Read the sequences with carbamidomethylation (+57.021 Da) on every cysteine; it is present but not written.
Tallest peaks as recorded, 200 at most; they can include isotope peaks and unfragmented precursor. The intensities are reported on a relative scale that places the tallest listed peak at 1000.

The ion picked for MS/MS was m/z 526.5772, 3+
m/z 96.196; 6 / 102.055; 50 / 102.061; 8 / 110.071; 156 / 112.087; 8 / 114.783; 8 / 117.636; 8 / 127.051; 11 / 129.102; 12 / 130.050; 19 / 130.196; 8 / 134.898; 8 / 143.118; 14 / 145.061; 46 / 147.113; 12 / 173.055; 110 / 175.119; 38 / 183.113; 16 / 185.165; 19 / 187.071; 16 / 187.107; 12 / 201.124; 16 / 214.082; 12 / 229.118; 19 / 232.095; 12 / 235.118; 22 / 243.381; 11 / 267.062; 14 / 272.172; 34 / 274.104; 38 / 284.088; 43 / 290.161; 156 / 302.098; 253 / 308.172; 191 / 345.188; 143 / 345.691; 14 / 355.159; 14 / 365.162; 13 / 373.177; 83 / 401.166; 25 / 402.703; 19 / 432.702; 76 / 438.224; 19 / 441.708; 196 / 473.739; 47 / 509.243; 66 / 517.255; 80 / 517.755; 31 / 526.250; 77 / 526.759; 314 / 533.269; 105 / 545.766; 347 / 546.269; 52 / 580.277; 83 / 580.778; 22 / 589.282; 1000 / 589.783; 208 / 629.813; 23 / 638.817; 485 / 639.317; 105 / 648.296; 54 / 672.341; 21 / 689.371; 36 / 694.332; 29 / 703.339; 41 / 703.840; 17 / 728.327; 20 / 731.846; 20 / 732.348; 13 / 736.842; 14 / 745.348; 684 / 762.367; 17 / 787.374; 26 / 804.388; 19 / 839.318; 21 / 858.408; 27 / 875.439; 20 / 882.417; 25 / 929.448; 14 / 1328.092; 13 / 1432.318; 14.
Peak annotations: 102.055 is immonium E, 112.087 is immonium R-17, 145.061 is a2, 173.055 is b2, 175.119 is y1, 187.071 is int GE, 187.107 is int VS, 201.124 is int EV-28, 214.082 is int SGS-18, 229.118 is int EV, 232.095 is int SGS, 272.172 is y2, 274.104 is a3, 284.088 is b3-18, 302.098 is b3, 345.188 is y6^2, 345.691 is y6^2 M+1, 401.166 is b4, 402.703 is y7^2, 438.224 is y8^2, 473.739 is y9^2, 517.255 is y10^2, 517.755 is y10^2 M+1, 545.766 is y11^2, 546.269 is y11^2 M+1, 580.277 is y12-18^2, 580.778 is y12-18^2 M+1, 589.282 is y12^2, 589.783 is y12^2 M+1, 629.813 is y13-18^2, 638.817 is y13^2, 639.317 is y13^2 M+1, 672.341 is y6-17, 689.371 is y6, 694.332 is y14-18^2, 703.339 is y14^2, 703.840 is y14^2 M+1, 731.846 is y15^2, 732.348 is y15^2 M+1, 787.374 is y7-17, 804.388 is y7, 858.408 is y8-17, 875.439 is y8, 929.448 is y9-17
Candidates:
1. DGEVSGSAADSSSRPR (confident, 99%)
Calculated mass: 1576.7077 Da
Intensity explained: 60%
Bond coverage: 12 of 15
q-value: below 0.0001
Taxon: Toxoplasma gondii
Residues the ladder does not order: S11-R14

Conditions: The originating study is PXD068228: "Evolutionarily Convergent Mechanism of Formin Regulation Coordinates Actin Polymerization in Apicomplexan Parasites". The biological source of the sample is Toxoplasma gondii ME49. Protease used: trypsin. The experiment used Orbitrap Eclipse as its mass spectrometer.